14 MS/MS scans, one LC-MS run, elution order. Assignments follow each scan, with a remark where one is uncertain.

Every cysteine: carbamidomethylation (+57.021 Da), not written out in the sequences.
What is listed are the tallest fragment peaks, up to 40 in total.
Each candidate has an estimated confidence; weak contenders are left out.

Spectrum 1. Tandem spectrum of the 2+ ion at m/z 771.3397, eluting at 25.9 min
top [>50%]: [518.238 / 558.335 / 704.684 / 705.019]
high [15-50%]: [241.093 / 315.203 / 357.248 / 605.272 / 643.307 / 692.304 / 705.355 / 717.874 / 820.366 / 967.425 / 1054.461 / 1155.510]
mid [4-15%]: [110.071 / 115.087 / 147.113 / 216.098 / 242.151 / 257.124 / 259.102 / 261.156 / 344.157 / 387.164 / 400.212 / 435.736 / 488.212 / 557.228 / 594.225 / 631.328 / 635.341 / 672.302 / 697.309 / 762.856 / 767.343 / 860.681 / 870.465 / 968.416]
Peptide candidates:
1. (carb)-SQQTSFQSSPCNK: firm
Peak assignments: 147.113 (y1), 241.093 (b2-H2O), 259.102 (b2), 261.156 (y2), 387.164 (b3), 488.212 (b4), 518.238 (y4), 557.228 (b5-H2O), 605.272 (y5), 692.304 (y6), 697.309 (y12-H2O++), 820.366 (y7), 967.425 (y8), 1054.461 (y9), 1155.510 (y10)

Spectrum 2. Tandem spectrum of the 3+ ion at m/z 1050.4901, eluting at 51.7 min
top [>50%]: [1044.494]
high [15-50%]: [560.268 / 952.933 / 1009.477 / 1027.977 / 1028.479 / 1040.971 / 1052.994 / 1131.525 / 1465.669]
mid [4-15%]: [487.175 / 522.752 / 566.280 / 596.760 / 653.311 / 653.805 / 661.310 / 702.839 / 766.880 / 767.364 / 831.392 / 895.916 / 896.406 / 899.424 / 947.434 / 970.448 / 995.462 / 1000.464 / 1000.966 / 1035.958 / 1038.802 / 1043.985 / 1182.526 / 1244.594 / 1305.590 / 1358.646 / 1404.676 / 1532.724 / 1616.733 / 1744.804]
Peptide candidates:
1. VDLHTSGEHSELVQEENLSPGTQTPSNDK picked at isotope +1: good
Peak assignments: 522.752 (y10++), 560.268 (y5), 596.760 (b11++), 653.311 (b12++), 661.310 (y6), 702.839 (b13++), 766.880 (b14++), 831.392 (b15++), 895.916 (b16++), 947.434 (y9), 952.933 (b17++), 970.448 (y18-NH3++), 1000.464 (b18-H2O++), 1000.966 (b18-NH3++), 1009.477 (b18++), 1043.985 (b19-H2O++), 1044.494 (y10), 1052.994 (b19++), 1131.525 (y11), 1244.594 (y12), 1305.590 (b12), 1358.646 (y13), 1404.676 (b13), 1532.724 (b14), 1616.733 (y15), 1744.804 (y16)

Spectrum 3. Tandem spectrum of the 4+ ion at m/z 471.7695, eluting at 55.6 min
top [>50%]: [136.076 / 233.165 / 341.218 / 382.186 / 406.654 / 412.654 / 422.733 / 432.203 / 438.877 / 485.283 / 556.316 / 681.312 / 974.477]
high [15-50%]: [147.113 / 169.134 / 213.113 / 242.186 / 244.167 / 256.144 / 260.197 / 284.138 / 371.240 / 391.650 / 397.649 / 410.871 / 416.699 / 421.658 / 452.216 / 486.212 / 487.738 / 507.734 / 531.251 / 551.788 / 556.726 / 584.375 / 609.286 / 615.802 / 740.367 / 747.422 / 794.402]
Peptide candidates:
1. RTINALLKPVCYNPPK: firm
Peak assignments: 136.076 (imm Y), 147.113 (y1), 244.167 (y2), 341.218 (y3), 371.240 (b3), 485.283 (b4), 487.738 (y8++), 551.788 (y9++), 556.316 (b5), 974.477 (y8)

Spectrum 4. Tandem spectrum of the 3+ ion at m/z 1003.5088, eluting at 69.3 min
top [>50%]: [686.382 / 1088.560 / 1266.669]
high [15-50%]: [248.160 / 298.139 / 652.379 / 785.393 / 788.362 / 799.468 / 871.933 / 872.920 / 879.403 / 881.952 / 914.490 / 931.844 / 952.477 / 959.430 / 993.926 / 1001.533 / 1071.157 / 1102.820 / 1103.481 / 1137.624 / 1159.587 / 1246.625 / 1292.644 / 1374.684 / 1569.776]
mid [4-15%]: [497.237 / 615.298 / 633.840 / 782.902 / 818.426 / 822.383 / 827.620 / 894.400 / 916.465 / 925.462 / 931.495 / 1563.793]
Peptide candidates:
1. ERLGPVPSSTIEPAEAQSASSDLPQNVTK: good
Peak assignments: 248.160 (y2), 298.139 (int(EPA)), 497.237 (int(PAEAQ)), 615.298 (y12-NH3++), 633.840 (b12++), 652.379 (b6), 686.382 (y6), 799.468 (y7), 871.933 (y17++), 881.952 (b17++), 914.490 (y8), 916.465 (b18-H2O++), 925.462 (b18++), 952.477 (b19-NH3++), 1001.533 (y9), 1088.560 (y10), 1137.624 (b11), 1159.587 (y11), 1246.625 (y12), 1266.669 (b12), 1374.684 (y13), 1563.793 (b15)

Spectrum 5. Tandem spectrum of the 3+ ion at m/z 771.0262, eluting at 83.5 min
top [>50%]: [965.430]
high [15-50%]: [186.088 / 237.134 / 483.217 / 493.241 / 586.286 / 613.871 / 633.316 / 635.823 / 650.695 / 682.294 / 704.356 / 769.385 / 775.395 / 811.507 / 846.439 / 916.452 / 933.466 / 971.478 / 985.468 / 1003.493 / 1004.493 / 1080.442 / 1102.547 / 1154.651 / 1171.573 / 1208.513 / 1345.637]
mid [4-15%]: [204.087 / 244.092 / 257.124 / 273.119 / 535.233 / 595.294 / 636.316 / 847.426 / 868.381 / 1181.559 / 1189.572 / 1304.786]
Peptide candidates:
1. KGAQDPTAFSVQDPWFCEAR picked at isotope +1: good
Peak assignments: 244.092 (int(QD)), 257.124 (int(GAQ)), 483.217 (y7++), 493.241 (b10-H2O++), 535.233 (y4), 682.294 (y5), 769.385 (b8), 868.381 (y6), 916.452 (b9), 965.430 (y7), 985.468 (b10-H2O), 1003.493 (b10), 1004.493 (b10 13C), 1080.442 (y8), 1102.547 (b11), 1208.513 (y9), 1345.637 (b13)

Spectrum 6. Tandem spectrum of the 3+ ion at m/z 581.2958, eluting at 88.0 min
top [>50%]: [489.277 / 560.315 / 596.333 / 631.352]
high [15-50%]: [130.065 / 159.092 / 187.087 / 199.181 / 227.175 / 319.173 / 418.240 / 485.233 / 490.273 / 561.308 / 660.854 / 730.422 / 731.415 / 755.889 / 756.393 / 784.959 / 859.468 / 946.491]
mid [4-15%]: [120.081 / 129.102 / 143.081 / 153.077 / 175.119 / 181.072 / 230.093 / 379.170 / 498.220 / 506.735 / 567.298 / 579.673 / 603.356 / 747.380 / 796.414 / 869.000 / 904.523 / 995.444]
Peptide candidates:
1. (carb)-HKPGFWSEVAAAVGSR: firm
Peak assignments: 120.081 (imm F), 143.081 (int(AA)), 153.077 (a1), 159.092 (imm W), 175.119 (y1), 181.072 (b1), 319.173 (y3), 418.240 (y4), 489.277 (y5), 498.220 (b8-NH3++), 506.735 (b8++), 560.315 (y6), 631.352 (y7), 730.422 (y8), 859.468 (y9), 946.491 (y10), 995.444 (b8-NH3)

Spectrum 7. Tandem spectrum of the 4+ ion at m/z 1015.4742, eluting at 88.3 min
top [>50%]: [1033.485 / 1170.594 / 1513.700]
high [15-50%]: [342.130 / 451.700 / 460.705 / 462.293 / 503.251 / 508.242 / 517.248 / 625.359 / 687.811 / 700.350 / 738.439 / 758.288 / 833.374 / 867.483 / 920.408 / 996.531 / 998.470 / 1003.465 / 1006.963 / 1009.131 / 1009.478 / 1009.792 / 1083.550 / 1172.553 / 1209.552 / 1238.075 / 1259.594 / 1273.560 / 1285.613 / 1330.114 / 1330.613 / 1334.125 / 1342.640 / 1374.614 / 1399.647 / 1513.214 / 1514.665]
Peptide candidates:
1. AHVEHMQSLPEDPLETSKEEEELNDSSEELYTTIK picked at isotope +1: good
Peak assignments: 342.130 (int(PED)), 451.700 (b8-H2O++), 460.705 (b8++), 462.293 (y4), 508.242 (b9-H2O++), 517.248 (b9++), 625.359 (y5), 687.811 (b12++), 738.439 (y6), 833.374 (b7), 867.483 (y7), 920.408 (b8), 996.531 (y8), 1006.963 (b18-NH3++), 1009.131 (y26+++), 1033.485 (b9), 1083.550 (y9), 1170.594 (y10), 1259.594 (b11), 1273.560 (b22++), 1285.613 (y11), 1330.114 (b23++), 1330.613 (b23++ 13C), 1334.125 (y23-NH3++), 1342.640 (y23++), 1374.614 (b12), 1399.647 (y12), 1513.214 (y26++)

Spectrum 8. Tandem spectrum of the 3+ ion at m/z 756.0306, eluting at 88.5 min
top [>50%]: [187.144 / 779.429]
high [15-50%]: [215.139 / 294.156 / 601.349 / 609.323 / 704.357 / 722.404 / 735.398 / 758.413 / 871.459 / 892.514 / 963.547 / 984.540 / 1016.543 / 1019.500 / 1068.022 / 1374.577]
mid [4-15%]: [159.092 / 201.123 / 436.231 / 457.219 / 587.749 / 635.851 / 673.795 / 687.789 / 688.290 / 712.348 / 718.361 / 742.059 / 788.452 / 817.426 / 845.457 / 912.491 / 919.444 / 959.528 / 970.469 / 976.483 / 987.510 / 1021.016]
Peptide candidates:
1. MPSIEEKEDDEAIGIDFSLK: good
Peak assignments: 587.749 (b10++), 609.323 (y5), 687.789 (b12++), 688.290 (b12++ 13C), 712.348 (y19+++), 722.404 (y6), 779.429 (y7), 892.514 (y8), 919.444 (y16++), 963.547 (y9), 1019.500 (y18++), 1068.022 (y19++), 1374.577 (b12)

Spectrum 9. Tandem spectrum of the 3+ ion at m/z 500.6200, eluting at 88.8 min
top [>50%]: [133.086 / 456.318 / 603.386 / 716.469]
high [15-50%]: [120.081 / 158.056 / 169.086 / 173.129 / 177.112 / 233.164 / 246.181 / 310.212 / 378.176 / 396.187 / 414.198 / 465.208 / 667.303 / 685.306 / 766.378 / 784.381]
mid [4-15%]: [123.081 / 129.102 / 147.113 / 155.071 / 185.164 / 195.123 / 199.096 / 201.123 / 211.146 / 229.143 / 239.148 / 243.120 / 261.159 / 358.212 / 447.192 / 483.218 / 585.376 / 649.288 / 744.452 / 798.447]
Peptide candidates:
1. NPTTPSSVIFPLVK: firm
Peak assignments: 120.081 (imm F), 129.102 (y1-H2O), 147.113 (y1), 211.146 (int(PL)), 233.164 (int(IF-CO)), 246.181 (y2), 261.159 (int(IF)), 310.212 (int(PLV)), 358.212 (int(IFP)), 396.187 (b4-H2O), 414.198 (b4), 456.318 (y4), 603.386 (y5), 667.303 (b7-H2O), 716.469 (y6), 766.378 (b8-H2O), 784.381 (b8)

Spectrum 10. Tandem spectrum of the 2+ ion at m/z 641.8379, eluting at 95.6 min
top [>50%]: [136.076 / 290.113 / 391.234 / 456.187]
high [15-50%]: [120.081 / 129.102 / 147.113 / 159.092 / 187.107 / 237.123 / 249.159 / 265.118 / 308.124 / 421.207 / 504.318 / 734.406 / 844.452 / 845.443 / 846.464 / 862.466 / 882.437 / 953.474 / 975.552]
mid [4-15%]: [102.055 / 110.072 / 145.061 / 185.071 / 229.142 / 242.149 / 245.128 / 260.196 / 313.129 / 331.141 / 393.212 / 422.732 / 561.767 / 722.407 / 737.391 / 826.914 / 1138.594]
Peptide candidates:
1. (carb)-TYIQTELPFK: firm
Peak assignments: 102.055 (imm E), 120.081 (imm F), 129.102 (y1-H2O), 136.076 (imm Y), 145.061 (b1), 147.113 (y1), 242.149 (int(IQ)), 245.128 (int(PF)), 290.113 (b2-H2O), 308.124 (b2), 391.234 (y3), 393.212 (a3), 421.207 (b3), 422.732 (y7-H2O++), 504.318 (y4), 734.406 (y6), 844.452 (y7-H2O), 845.443 (y7-NH3), 862.466 (y7), 975.552 (y8)

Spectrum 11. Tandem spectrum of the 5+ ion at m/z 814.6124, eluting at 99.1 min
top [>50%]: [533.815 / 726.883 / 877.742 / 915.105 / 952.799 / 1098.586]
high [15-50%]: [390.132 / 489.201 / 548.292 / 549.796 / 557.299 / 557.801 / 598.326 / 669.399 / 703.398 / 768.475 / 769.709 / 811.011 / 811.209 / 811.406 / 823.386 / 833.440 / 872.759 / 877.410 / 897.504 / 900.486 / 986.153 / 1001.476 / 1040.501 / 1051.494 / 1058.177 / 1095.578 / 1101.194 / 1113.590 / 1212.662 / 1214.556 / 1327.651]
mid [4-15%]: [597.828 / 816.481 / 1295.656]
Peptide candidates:
1. VRVINSVEESVLLYCHSSEGNKDPSSDLHLLLDQSK picked at isotope +1: fair
2. VRVINSVEESVLLYCHSSEGN(deam)KDPSSDLHLLLDQSK: speculative
The 1 Da shift has two readings: isotope or deamidation.
Peak assignments for the leading candidate: 533.815 (y9++), 548.292 (b10-H2O++), 557.299 (b10++), 557.801 (b10++ 13C), 597.828 (b11-H2O++), 598.326 (b11-NH3++), 669.399 (b6), 703.398 (y6), 726.883 (y13++), 768.475 (b7), 769.709 (y21+++), 811.011 (precursor-NH3^5), 811.209 (precursor-NH3^5 13C), 811.406 (precursor-NH3^5 13C2), 816.481 (y7), 872.759 (b23+++), 877.410 (y23+++), 877.742 (y23+++ 13C), 915.105 (y24+++), 952.799 (y25+++), 1001.476 (b27+++), 1095.578 (b10-H2O), 1113.590 (b10), 1212.662 (b11)

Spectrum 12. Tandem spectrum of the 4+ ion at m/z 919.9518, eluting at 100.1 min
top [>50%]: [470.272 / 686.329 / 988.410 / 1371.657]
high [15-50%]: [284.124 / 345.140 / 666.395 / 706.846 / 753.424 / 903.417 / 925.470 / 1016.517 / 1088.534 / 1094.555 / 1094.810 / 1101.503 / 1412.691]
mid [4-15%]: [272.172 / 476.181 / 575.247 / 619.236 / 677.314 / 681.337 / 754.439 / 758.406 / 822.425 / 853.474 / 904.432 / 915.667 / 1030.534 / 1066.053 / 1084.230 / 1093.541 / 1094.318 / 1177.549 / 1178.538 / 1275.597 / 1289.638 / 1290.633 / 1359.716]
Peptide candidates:
1. SQEMVTGGILGPGN(deam)HLLDSPSLTPGEYGDSPVPTPR: fair
2. SQEMVTGGILGPGNHLLDSPSLTPGEYGDSPVPTPR picked at isotope +1: speculative
The 1 Da shift has two readings: isotope or deamidation.
Peak assignments for the leading candidate: 272.172 (y2), 284.124 (int(PGE)), 345.140 (b3), 470.272 (y4), 476.181 (b4), 575.247 (b5), 619.236 (int(PGEYGD)), 666.395 (y6), 686.329 (y13++), 753.424 (y7), 903.417 (b9), 925.470 (y9), 1016.517 (b10), 1088.534 (y10), 1371.657 (y13)

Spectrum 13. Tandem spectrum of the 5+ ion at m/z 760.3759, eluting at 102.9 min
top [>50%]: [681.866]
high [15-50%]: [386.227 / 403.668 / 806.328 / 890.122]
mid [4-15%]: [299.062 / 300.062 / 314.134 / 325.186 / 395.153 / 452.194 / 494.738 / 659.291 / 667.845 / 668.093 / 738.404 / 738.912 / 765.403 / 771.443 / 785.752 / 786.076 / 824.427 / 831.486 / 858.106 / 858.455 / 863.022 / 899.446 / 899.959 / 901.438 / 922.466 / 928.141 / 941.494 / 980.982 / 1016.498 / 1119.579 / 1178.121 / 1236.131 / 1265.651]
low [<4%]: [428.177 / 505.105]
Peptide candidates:
1. NHPFYM(ox)PLNPTDPLLAYHMPGLYNVDPTIRER: good
Peak assignments: 314.134 (int(PTD)), 325.186 (int(PLN)), 386.227 (y6++), 395.153 (b6-NH3++), 403.668 (b6++), 428.177 (int(NPTD)), 452.194 (b7++), 659.291 (b5), 765.403 (y13++), 771.443 (y6), 785.752 (y20+++), 806.328 (b6), 890.122 (y23+++), 899.446 (y15++), 928.141 (y24+++), 980.982 (y16++), 1016.498 (y17++), 1178.121 (y20++)

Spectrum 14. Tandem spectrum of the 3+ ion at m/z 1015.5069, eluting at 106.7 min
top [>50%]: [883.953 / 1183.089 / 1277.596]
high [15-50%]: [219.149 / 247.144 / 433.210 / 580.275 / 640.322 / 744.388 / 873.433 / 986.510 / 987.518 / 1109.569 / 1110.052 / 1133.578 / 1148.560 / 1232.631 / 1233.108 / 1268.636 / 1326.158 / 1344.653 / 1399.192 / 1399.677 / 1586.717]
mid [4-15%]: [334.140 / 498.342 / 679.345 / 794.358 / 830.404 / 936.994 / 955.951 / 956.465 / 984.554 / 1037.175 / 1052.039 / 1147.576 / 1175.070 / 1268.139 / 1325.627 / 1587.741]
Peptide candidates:
1. FVFDAVFDETSTQSEVFEHTTKPILR picked at isotope +1: good
Peak assignments: 219.149 (a2), 247.144 (b2), 334.140 (int(FDA)), 433.210 (int(VFDA)), 498.342 (y4), 580.275 (b5), 679.345 (b6), 936.994 (y16++), 987.518 (y17++), 1052.039 (y18++), 1183.089 (y20++), 1232.631 (y21++), 1268.139 (y22++), 1268.636 (y22++ 13C), 1399.192 (y24++)

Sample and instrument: The sample analysed here came from Homo sapiens. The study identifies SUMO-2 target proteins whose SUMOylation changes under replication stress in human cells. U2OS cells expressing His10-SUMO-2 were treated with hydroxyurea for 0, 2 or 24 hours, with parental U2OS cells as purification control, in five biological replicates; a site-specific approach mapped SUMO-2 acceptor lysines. Conditions of this sample: strain: U2OS; treatment: hydroxyurea; time: 24 h; extract: His10-SUMO-2 conjugate purification (denaturing). Proteolysis: trypsin. MS/MS fragmentation: HCD.